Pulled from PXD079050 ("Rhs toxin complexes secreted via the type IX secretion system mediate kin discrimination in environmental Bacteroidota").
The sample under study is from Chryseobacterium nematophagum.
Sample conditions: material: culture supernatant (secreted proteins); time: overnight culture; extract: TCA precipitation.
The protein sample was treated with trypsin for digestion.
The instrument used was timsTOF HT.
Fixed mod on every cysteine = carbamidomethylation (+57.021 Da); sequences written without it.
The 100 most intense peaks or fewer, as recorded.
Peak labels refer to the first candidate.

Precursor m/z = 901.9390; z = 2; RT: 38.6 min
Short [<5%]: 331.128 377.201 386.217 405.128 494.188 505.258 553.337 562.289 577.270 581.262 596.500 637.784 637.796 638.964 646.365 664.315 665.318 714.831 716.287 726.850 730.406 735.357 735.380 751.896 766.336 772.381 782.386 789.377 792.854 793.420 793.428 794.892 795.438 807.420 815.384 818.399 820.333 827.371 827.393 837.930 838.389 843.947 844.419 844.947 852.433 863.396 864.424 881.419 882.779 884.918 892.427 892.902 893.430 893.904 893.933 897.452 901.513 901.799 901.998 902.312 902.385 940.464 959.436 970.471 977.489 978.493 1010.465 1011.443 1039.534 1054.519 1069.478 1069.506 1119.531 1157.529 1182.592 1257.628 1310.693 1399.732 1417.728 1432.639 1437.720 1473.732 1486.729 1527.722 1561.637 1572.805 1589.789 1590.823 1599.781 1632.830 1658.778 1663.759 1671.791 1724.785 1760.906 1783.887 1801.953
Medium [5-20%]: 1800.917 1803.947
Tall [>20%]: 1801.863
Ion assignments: {"377.201": "y3", "505.258": "y4", "646.365": "b5", "793.428": "b6", "863.396": "y7-H2O", "1157.529": "y9", "1432.639": "y11", "1527.722": "b12"}
Best candidate: KIEQFFEDNFQTEK
Match confidence: 0.60
Other candidates: none of these 0.40
Neutral mass: 1801.863 Da